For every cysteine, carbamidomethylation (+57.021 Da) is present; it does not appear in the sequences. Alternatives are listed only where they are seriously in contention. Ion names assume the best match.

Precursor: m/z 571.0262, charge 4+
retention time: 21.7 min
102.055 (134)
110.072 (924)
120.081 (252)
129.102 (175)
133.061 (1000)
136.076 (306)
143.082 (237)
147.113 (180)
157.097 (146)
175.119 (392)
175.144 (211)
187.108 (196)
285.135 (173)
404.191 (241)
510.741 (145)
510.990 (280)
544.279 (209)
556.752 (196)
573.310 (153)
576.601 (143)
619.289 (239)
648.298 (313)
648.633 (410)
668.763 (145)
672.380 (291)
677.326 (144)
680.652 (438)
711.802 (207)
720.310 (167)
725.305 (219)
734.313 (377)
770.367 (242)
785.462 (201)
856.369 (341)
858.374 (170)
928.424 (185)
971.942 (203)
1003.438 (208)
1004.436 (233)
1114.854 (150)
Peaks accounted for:
  175.119 y1 +R
  404.191 y4 +GGD
  544.279 y10 2+
  677.326 y12 2+ +HE
  770.367 y14 2+ +GE
  576.601 y16 3+ +ST
  619.289 y18 3+ +GA
  971.942 y19 2+ +S
  648.298 y19 3+
  680.652 y20 3+ +P
  510.741 y20 4+
  143.082 b2 +AA
  928.424 b11
  102.055 imm. E
  110.072 imm. H
  510.990 y20 4+ isotope
  648.633 y19 3+ isotope
Peptide call: AAVPSGASTGEHEAVELRDGGDR (highly likely, 90%)
Mods: none
Intensity explained: 46%
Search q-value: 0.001
Species: Mycobacterium tuberculosis
Residues whose order the peaks leave open: G6-A7, S8-T9, G10-E11, H12-E13, A14-D19, G20-D22

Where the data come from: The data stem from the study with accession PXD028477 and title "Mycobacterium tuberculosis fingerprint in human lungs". The study covers Homo sapiens and Mycobacterium tuberculosis H37Rv. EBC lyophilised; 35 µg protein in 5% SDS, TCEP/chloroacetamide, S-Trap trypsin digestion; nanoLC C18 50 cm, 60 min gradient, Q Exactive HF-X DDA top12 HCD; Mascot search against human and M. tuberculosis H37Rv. Experimental condition: material: exhaled breath condensate; extract: total protein, trypsin digest. Proteins were digested with trypsin. The experiment used Q Exactive HF-X as its mass spectrometer.